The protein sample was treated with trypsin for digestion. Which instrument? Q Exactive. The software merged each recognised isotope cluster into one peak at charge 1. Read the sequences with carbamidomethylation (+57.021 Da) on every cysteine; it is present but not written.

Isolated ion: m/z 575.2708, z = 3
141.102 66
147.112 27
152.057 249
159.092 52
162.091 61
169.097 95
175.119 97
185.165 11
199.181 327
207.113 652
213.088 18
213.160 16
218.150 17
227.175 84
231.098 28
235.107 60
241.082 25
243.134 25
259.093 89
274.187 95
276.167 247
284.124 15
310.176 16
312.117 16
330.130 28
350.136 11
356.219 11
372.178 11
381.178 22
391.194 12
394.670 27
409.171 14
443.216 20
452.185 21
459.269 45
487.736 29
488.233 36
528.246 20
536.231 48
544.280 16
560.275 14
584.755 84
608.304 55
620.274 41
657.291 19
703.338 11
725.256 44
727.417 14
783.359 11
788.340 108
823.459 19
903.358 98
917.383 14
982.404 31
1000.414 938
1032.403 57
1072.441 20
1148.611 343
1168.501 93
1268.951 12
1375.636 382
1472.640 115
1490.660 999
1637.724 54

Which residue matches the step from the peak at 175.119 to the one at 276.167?
Between the peaks lies a gap of 101.048, matching threonine (T), for which the residue mass is 101.048.

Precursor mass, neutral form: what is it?
1722.791 Da, i.e. (m/z − 1.00728) × 3.

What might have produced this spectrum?
IIEEAPAPN(+0.98)MEHDTR
Probability: 0.99

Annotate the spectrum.
y8: 1000.414
a2: 199.181
y2: 276.167
y6: 788.340
y7: 903.358
y1: 175.119
y10: 1168.501
y10²⁺: 584.755
b2: 227.175
y9²⁺: 536.231
internal PN(+0.98)MEHD: 725.256
y11²⁺: 620.274
y8-H2O: 982.404
internal EEA: 330.130
y6²⁺: 394.670
internal PAPN(+0.98): 381.178
y7²⁺: 452.185
y4: 528.246
internal IEEA: 443.216
y5: 657.291
internal EEA-H2O: 312.117
internal APN(+0.98): 284.124
y3: 391.194
b3: 356.219
internal IEE: 372.178

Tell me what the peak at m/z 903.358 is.
m/z: 903.358 | Ion: y7 | Description: the last 7 residues (NMEHDTR), charge 1+